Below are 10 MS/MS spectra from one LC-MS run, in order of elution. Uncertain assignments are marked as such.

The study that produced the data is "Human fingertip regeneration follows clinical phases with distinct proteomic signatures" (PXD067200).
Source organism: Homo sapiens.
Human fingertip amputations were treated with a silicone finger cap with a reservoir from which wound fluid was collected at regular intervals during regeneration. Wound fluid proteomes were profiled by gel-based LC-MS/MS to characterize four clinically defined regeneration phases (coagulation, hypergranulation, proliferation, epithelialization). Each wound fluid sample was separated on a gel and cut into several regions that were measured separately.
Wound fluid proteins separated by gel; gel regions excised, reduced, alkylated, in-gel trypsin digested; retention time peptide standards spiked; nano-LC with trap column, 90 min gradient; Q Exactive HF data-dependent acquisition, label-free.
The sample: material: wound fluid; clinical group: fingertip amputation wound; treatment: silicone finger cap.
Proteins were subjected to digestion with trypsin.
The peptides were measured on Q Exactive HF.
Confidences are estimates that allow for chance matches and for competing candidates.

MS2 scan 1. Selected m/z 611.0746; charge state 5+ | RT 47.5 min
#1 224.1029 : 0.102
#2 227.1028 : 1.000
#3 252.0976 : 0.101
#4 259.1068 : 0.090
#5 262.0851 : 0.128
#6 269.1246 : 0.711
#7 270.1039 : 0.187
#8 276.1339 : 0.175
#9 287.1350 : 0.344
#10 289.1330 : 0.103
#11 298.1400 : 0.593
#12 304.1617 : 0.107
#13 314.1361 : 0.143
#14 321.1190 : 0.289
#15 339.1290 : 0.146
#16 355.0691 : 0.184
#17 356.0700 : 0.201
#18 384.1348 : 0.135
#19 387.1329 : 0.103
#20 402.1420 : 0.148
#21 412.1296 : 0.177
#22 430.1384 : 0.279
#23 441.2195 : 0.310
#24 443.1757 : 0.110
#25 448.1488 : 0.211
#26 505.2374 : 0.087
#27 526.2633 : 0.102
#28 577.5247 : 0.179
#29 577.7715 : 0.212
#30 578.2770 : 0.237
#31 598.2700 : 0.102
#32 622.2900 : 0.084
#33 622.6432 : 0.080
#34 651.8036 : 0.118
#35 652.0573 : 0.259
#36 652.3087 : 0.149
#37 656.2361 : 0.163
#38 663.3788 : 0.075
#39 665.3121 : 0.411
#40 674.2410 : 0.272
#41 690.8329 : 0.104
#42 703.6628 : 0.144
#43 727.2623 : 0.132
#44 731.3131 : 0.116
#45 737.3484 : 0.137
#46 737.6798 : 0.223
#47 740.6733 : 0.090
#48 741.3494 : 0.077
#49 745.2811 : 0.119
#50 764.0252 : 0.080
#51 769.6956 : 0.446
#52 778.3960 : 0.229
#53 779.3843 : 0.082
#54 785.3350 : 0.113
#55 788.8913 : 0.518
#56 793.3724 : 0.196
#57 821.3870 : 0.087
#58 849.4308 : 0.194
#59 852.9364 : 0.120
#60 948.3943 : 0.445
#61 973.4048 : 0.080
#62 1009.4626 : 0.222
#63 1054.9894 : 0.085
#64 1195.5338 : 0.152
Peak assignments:
- 304.1617: y2+
- 441.2195: y3+
- 578.2770: y4+
- 665.3121: y5+
- 778.3960: y6+
- 849.4308: y7+
- 1009.4626: y8+
- 505.2374: y8++
- 1195.5338: y9+
- 598.2700: y9++
- 690.8329: y10++
- 788.8913: y12++
- 526.2633: y12+++
- 852.9364: y13++
- 1054.9894: y16++
- 703.6628: y16+++
- 737.3484: y17+++
- 769.6956: y18+++
- 793.3724: y19+++
- 448.1488: b4+
- 674.2410: b6+
- 745.2811: b7+
- 287.1350: y2-NH3+
- 270.1039: b3-H2O+
- 430.1384: b4-H2O+
- 656.2361: b6-H2O+
- 727.2623: b7-H2O+
- 227.1028: int(PE)
- 262.0851: int(TC[Carbamidomethyl])
- 289.1330: int(C[Carbamidomethyl]K)
- 298.1400: int(PEA)
- 314.1361: int(PTD)
- 387.1329: int(C[Carbamidomethyl]PE)
- 443.1757: int(PTDE)
- 737.6798: y17+++ 13C
Sequences that fit:
  EGTC[Carbamidomethyl]PEAPTDEC[Carbamidomethyl]KPVK[Carbamidomethyl]WC[Carbamidomethyl]ALSHHER (confidence 90%)
Modifications: carbamidomethylation on C4, carbamidomethylation on C12, carbamidomethylation on K16 and carbamidomethylation on C18
Theoretical neutral mass: 3050.3433 Da
Precursor error: -2.2 ppm
Protein match: Serotransferrin (TF, P02787)
Position in protein: 347-371
Taxon: Homo sapiens

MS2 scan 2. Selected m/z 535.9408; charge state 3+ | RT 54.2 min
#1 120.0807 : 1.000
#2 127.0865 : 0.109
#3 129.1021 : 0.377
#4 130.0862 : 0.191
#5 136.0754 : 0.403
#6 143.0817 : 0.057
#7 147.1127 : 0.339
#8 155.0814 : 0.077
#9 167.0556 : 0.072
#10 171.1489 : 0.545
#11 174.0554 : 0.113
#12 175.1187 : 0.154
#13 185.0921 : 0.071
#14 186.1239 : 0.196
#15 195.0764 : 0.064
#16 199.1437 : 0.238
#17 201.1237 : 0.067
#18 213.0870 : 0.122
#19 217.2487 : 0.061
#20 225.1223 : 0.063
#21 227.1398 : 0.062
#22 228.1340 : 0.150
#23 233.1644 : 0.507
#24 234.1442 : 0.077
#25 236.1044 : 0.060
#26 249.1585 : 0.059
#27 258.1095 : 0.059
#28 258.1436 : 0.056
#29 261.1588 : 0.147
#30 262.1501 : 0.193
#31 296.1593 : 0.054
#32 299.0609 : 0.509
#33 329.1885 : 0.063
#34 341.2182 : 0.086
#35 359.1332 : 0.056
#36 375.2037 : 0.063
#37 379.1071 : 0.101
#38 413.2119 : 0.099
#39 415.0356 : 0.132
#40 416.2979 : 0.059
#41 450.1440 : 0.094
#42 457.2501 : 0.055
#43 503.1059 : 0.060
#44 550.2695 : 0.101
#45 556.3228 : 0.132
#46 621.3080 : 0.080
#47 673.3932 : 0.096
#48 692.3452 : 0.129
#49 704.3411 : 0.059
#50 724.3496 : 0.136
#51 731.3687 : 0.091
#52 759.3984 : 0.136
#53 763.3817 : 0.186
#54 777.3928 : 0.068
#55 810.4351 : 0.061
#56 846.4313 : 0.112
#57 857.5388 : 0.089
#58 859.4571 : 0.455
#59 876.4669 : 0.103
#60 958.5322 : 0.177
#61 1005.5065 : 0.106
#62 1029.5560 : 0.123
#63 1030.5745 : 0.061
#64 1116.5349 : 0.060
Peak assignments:
- 147.1127: y1+
- 416.2979: y3+
- 673.3932: y5+
- 859.4571: y7+
- 958.5322: y8+
- 1029.5560: y9+
- 704.3411: y11++
- 199.1437: b2+
- 129.1021: y1-H2O+
- 130.0862: y1-NH3+
- 171.1489: a2+
- 228.1340: int(AVG)
- 450.1440: int(W[Dioxidation]C[Carbamidomethyl]A)
Sequences that fit:
  VVW[Dioxidation]C[Carbamidomethyl]AVGEQELRK (confidence 90%)
Modifications: dioxidation on W3 and carbamidomethylation on C4
Theoretical neutral mass: 1604.7981 Da
Precursor error: +1.6 ppm
Protein match: Lactotransferrin (LTF, P02788)
Position in protein: 364-376
Taxon: Homo sapiens

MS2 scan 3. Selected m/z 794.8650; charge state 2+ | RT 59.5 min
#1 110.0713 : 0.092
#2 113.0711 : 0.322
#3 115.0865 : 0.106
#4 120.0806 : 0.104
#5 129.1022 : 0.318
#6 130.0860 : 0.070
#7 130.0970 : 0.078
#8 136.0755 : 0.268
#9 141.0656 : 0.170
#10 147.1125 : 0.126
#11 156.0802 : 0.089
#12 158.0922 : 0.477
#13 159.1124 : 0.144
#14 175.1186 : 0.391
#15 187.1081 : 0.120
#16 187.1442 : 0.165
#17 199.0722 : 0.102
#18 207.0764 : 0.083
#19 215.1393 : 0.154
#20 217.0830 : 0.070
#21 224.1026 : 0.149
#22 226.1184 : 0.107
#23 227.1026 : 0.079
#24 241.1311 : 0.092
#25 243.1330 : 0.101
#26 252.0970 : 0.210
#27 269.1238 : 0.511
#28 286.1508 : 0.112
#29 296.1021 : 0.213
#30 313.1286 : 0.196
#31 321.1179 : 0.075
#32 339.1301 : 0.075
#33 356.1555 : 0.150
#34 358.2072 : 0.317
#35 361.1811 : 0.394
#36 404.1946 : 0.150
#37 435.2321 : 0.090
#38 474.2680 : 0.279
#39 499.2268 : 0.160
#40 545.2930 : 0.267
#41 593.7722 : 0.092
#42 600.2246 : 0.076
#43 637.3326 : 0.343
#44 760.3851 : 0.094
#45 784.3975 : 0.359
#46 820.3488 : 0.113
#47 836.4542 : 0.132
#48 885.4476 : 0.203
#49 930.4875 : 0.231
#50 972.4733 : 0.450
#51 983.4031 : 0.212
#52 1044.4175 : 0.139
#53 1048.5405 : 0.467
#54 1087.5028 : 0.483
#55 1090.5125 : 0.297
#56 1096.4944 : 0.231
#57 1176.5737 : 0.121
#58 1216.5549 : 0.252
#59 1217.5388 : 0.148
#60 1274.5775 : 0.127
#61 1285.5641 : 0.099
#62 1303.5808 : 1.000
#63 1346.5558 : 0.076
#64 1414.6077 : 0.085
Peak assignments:
- 175.1186: y1+
- 361.1811: y3+
- 474.2680: y4+
- 637.3326: y5+
- 784.3975: y6+
- 885.4476: y7+
- 972.4733: y8+
- 1087.5028: y9+
- 1216.5549: y10+
- 1303.5808: y11+
- 286.1508: b2+
- 1285.5641: b11+
- 1414.6077: b12+
- 158.0922: y1-NH3+
- 269.1238: b2-NH3+
- 356.1555: b3-NH3+
- 600.2246: b5-NH3+
- 130.0970: a1+
- 199.0722: int(SE-H2O)
- 217.0830: int(SE)
- 120.0806: immonium F
- 136.0755: immonium Y
Sequences that fit:
  R[Deamidated]QSEDSTFYLGER (confidence 90%)
Modifications: citrullination on R1
Theoretical neutral mass: 1587.7165 Da
Precursor error: -0.7 ppm
Protein match: Ceruloplasmin (CP, P00450)
Position in protein: 720-732
Taxon: Homo sapiens

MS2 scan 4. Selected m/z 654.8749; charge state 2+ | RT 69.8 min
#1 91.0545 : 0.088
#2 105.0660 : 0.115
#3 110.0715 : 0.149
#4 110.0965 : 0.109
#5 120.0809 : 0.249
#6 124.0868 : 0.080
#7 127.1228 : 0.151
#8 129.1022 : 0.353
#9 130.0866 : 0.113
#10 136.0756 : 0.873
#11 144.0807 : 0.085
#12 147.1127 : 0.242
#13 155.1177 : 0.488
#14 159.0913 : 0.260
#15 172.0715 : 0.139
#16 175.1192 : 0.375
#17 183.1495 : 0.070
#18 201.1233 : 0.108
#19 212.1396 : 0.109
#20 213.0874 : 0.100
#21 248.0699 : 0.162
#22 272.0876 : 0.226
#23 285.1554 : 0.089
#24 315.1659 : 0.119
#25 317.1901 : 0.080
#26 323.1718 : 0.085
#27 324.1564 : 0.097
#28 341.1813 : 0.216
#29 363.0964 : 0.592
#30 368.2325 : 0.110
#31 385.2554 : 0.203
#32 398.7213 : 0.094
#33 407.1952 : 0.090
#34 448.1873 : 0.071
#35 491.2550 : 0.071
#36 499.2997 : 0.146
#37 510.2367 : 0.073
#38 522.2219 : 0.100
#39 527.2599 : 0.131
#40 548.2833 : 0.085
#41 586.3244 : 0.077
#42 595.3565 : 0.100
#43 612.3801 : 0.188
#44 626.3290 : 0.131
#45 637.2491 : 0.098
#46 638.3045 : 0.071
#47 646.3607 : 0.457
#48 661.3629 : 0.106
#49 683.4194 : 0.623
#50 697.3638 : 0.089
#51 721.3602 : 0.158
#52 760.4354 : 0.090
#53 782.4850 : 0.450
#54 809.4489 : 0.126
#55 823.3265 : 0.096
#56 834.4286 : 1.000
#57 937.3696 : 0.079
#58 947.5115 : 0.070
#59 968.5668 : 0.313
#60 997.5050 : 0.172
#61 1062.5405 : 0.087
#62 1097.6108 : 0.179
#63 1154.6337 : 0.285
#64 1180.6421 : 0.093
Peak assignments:
- 175.1192: y1+
- 385.2554: y3+
- 499.2997: y4+
- 612.3801: y5+
- 683.4194: y6+
- 782.4850: y7+
- 968.5668: y8+
- 1097.6108: y9+
- 1154.6337: y10+
- 155.1177: b1+
- 212.1396: b2+
- 341.1813: b3+
- 527.2599: b4+
- 626.3290: b5+
- 697.3638: b6+
- 368.2325: y3-NH3+
- 595.3565: y5-NH3+
- 323.1718: b3-H2O+
- 324.1564: b3-NH3+
- 510.2367: b4-NH3+
- 127.1228: a1+
- 646.3607: precursor-NH3++
- 159.0913: immonium W
Sequences that fit:
  [Delta:H(2)C(2)]-KGEWVALNPLR (confidence 90%)
Modifications: an acetaldehyde adduct on the N-terminus
Theoretical neutral mass: 1307.7350 Da
Precursor error: +0.2 ppm
Protein match: Complement factor H (CFH, P08603)
Position in protein: 68-78
Taxon: Homo sapiens

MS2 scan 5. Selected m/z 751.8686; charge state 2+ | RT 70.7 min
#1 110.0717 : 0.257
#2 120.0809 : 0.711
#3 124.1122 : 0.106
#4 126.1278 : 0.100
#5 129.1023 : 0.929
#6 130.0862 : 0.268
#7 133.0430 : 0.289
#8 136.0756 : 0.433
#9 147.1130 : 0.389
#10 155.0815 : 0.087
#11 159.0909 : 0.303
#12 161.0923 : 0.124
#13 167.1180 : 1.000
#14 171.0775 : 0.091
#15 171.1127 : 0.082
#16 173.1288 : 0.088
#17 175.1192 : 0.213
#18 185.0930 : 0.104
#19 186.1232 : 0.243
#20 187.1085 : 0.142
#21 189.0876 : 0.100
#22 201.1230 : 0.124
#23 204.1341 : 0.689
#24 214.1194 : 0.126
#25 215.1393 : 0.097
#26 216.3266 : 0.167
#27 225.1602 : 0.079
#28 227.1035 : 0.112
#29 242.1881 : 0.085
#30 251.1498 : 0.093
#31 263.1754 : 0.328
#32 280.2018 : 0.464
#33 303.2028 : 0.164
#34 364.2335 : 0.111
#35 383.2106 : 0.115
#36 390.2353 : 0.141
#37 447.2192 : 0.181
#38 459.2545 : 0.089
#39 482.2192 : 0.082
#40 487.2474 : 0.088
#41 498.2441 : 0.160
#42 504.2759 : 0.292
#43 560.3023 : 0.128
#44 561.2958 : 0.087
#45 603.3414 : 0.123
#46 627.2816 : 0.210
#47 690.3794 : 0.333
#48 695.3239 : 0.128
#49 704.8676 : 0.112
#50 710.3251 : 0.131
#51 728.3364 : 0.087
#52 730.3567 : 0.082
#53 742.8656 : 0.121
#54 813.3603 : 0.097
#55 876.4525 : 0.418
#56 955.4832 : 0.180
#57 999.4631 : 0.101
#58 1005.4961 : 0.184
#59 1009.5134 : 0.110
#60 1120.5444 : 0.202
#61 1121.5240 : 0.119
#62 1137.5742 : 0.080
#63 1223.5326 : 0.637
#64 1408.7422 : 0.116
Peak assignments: none
Sequences that fit: no peptide assigned

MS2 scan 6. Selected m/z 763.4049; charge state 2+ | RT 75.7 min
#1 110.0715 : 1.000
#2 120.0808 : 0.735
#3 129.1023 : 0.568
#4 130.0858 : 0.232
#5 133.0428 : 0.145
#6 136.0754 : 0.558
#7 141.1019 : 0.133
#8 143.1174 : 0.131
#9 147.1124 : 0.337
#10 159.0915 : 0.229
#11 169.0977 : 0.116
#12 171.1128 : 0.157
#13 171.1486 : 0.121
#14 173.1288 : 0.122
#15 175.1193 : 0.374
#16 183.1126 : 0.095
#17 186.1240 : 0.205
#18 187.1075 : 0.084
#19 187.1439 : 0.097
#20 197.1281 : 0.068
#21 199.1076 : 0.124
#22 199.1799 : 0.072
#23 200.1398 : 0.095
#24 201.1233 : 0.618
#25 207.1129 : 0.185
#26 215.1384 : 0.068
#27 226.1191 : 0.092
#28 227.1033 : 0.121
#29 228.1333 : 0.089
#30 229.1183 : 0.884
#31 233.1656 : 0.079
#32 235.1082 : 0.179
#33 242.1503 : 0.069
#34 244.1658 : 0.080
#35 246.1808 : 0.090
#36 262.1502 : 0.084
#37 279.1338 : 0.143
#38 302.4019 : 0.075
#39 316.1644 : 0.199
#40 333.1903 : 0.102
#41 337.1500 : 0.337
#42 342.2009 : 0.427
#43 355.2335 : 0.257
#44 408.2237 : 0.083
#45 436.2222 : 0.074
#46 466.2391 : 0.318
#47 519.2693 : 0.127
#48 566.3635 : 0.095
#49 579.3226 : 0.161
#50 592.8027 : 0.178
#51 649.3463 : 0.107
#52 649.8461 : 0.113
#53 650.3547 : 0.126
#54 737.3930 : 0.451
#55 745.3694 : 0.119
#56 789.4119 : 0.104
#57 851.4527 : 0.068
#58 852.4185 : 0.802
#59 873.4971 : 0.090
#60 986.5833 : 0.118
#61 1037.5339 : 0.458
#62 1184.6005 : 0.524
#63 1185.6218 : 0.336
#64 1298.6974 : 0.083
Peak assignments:
- 175.1193: y1+
- 262.1502: y2+
- 466.2391: y4+
- 579.3226: y5+
- 650.3547: y6+
- 737.3930: y7+
- 852.4185: y8+
- 1037.5339: y9+
- 519.2693: y9++
- 1184.6005: y10+
- 592.8027: y10++
- 649.3463: y11++
- 229.1183: b2+
- 342.2009: b3+
- 789.4119: b6+
- 201.1233: a2+
- 143.1174: int(IG-CO)
- 171.1128: int(IG)
- 207.1129: int(FS-CO)
- 235.1082: int(FS)
- 242.1503: int(AIG)
- 333.1903: int(FK[Carbamidomethyl])
- 120.0808: immonium F
- 649.8461: y11++ 13C
Sequences that fit:
  DLLFK[Carbamidomethyl]DSAIGFSR (confidence 75%)
  other (confidence 25%)

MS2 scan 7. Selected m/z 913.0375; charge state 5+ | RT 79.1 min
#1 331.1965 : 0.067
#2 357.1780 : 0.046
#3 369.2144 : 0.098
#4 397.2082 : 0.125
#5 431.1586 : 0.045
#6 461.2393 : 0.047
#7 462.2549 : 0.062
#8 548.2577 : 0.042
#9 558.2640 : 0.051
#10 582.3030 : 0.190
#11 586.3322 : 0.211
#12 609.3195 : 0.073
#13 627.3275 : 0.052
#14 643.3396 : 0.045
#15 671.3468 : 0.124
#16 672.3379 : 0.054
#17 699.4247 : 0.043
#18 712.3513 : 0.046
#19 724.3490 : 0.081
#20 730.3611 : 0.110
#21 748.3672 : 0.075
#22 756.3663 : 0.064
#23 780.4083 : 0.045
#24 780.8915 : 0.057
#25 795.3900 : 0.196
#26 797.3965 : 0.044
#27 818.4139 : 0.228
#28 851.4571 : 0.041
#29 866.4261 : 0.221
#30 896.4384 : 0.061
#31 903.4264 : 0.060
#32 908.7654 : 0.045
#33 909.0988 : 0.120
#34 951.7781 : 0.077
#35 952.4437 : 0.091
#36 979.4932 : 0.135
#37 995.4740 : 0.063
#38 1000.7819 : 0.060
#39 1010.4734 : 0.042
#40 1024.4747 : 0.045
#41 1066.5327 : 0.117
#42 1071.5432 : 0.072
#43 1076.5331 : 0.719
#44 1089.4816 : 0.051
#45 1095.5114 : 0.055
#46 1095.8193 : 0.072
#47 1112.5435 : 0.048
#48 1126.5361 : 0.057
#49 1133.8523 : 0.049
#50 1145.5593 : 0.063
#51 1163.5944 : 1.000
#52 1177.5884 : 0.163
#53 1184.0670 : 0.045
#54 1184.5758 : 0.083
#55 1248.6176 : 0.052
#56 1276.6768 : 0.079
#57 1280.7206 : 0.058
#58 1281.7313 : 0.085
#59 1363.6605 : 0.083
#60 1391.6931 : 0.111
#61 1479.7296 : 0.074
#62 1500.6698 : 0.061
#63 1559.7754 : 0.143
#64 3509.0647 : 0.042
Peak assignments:
- 462.2549: y4+
- 609.3195: y5+
- 724.3490: y6+
- 795.3900: y7+
- 866.4261: y8+
- 979.4932: y9+
- 1066.5327: y10+
- 1163.5944: y11+
- 582.3030: y11++
- 1276.6768: y12+
- 1391.6931: y13+
- 1559.7754: y15+
- 780.4083: y15++
- 1184.5758: b19++
- 952.4437: b23+++
- 1095.8193: b27+++
- 1024.4747: y19-NH3++
- 397.2082: b3-NH3+
- 1126.5361: b18-NH3++
- 369.2144: int(PSLA)
- 431.1586: int(M[Oxidation]PAD)
Sequences that fit:
  [Carbamyl]-LKEC[Carbamidomethyl]C[Carbamidomethyl]EKPLLEKSHC[Carbamidomethyl]IAEVENDEM[Oxidation]PADLPSLAADFVESK (confidence 25%)
  LK[Carbamyl]EC[Carbamidomethyl]C[Carbamidomethyl]EKPLLEKSHC[Carbamidomethyl]IAEVENDEM[Oxidation]PADLPSLAADFVESK (confidence 5%)
  other (confidence 70%)

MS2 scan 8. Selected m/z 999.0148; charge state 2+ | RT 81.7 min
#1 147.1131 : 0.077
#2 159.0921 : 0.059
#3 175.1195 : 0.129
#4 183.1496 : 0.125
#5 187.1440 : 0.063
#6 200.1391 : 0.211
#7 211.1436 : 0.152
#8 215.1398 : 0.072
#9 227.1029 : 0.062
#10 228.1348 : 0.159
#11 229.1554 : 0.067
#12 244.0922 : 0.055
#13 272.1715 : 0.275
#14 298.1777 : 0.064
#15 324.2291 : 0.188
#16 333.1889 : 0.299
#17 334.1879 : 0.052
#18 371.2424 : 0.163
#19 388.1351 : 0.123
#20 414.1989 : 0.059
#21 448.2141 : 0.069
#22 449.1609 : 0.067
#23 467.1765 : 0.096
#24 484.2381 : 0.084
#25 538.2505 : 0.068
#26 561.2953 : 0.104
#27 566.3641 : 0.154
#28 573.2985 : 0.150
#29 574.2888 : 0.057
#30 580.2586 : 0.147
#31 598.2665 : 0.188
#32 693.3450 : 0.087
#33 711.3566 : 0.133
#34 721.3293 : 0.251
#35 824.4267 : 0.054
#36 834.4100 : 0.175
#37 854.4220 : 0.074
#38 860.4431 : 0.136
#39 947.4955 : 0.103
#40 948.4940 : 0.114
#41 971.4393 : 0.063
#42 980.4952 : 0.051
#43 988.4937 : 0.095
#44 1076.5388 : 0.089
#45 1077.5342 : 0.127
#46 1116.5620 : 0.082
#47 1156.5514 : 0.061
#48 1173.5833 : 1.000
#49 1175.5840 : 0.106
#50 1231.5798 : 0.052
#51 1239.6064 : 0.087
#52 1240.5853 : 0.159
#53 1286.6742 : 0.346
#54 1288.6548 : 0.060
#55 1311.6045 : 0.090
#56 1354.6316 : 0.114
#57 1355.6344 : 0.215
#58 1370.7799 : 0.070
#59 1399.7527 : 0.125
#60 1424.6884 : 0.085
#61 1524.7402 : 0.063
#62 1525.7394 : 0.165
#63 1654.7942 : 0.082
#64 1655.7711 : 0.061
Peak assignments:
- 175.1195: y1+
- 272.1715: y2+
- 371.2424: y3+
- 573.2985: y5+
- 860.4431: y8+
- 988.4937: y9+
- 1116.5620: y10+
- 1173.5833: y11+
- 1286.6742: y12+
- 1399.7527: y13+
- 388.1351: b3+
- 598.2665: b5+
- 711.3566: b6+
- 824.4267: b7+
- 1156.5514: y11-NH3+
- 467.1765: b4-H2O+
- 580.2586: b5-H2O+
- 693.3450: b6-H2O+
- 183.1496: int(PL-CO)
- 211.1436: int(PL)
- 298.1777: int(SPL)
- 324.2291: int(PLL)
Sequences that fit:
  [Acetyl]-EESPLLIGQQSTVSDVPR (confidence 80%)
  other (confidence 20%)

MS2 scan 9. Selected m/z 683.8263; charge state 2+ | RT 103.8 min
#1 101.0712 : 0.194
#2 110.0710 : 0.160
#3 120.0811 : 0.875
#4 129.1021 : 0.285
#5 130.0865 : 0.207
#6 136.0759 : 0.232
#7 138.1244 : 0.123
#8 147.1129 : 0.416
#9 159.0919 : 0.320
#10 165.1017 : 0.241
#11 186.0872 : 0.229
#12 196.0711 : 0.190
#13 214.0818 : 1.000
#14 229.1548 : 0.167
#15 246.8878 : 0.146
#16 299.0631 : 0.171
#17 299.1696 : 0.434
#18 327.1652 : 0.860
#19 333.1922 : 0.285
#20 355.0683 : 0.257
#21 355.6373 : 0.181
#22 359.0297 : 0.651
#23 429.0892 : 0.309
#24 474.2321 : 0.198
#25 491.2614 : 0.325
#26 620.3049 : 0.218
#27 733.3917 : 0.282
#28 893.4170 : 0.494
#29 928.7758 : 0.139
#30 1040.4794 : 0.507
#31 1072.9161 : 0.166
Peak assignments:
- 147.1129: y1+
- 333.1922: y2+
- 491.2614: y4+
- 620.3049: y5+
- 733.3917: y6+
- 893.4170: y7+
- 1040.4794: y8+
- 214.0818: b2+
- 327.1652: b3+
- 474.2321: b4+
- 129.1021: y1-H2O+
- 130.0865: y1-NH3+
- 196.0711: b2-H2O+
- 186.0872: a2+
- 299.1696: a3+
- 120.0811: immonium F
- 159.0919: immonium W
Sequences that fit:
  [Formyl]-NALFC[Carbamidomethyl]LESAWK (confidence 90%)
Modifications: formylation on the N-terminus and carbamidomethylation on C5
Theoretical neutral mass: 1365.6387 Da
Precursor error: -0.5 ppm
Protein match: Alpha-2-macroglobulin (A2M, P01023)
Position in protein: 1123-1133
Taxon: Homo sapiens

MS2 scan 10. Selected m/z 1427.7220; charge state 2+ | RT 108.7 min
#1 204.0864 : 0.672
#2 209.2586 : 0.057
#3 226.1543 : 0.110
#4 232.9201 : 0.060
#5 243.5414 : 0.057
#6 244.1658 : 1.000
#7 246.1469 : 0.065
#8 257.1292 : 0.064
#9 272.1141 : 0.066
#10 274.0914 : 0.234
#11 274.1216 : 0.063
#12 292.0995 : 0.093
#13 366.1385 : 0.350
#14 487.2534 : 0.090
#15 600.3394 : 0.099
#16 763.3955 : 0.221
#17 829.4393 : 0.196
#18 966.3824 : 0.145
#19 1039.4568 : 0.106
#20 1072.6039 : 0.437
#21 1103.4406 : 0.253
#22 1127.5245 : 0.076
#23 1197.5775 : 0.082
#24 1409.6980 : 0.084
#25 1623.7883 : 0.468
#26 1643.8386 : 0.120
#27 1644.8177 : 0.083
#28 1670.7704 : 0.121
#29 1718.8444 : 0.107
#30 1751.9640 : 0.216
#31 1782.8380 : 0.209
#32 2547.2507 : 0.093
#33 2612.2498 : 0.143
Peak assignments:
- 244.1658: y2+
- 487.2534: y4+
- 600.3394: y5+
- 763.3955: y6+
- 1072.6039: y9+
- 1751.9640: y15+
- 966.3824: b8+
- 1103.4406: b9+
- 1782.8380: b15+
- 226.1543: y2-H2O+
- 1718.8444: b15-CH4SO+
Sequences that fit:
  [Formyl]-VVSM[Oxidation]DENFHPLNELIPLVYIQDPK (confidence 30%)
  VVS[Formyl]M[Oxidation]DENFHPLNELIPLVYIQDPK (confidence 5%)
  other (confidence 65%)